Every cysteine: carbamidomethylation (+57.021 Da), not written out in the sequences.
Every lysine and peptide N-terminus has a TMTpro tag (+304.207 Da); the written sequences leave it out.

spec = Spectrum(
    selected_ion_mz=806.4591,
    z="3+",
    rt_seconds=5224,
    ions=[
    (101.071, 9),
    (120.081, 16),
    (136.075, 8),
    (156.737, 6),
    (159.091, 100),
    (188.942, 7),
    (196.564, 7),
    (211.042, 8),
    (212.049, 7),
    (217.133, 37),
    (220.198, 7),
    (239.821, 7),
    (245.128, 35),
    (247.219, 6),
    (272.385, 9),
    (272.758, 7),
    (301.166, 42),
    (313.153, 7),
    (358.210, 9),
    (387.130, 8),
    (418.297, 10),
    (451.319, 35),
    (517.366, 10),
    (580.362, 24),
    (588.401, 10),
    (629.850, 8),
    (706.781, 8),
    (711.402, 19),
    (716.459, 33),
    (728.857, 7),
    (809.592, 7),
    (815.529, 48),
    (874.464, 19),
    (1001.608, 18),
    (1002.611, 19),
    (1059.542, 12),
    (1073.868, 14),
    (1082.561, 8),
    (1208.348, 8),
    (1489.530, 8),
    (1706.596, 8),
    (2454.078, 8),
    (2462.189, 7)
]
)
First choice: IVAQVWPFLGQYMEK (confidence 99%)
Formula: C103[13C]14H179N21[15N]4O27S; Monoisotopic mass: 2416.3474 Da; Precursor mass error: +3.3 ppm; Share of listed intensity explained: 68%; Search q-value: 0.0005; Residues whose order the peaks leave open: P7-L9, G10-Q11
Peak assignments: 159.091: imm(W) | 815.529: b(5) | 217.133: int PF-CO | 245.128: int PF | 451.319: y(1) | 716.459: b(4) | 580.362: y(2) | 874.464: y(4) | 1002.611: b(6) iso1 | 711.402: y(3) | 1001.608: b(6) | 120.081: imm(F) | 1059.542: y(6) | 418.297: b(1) | 588.401: b(3) | 517.366: b(2) | 101.071: imm(Q) | 358.210: int PFL | 136.075: imm(Y)

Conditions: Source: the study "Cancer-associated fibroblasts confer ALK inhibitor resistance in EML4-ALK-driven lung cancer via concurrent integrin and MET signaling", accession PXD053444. Sample organism: Homo sapiens. Experimental condition: run type: fraction series; extract: whole proteome (no phospho-enrichment); tmt channels: vehicle (DMSO) or ALK inhibitor (AL1), monoculture or coculture with fibroblasts, 4 replicates each; fraction: 11. The protease used was trypsin. The measurements used Q Exactive as the mass spectrometer and HCD for fragmentation.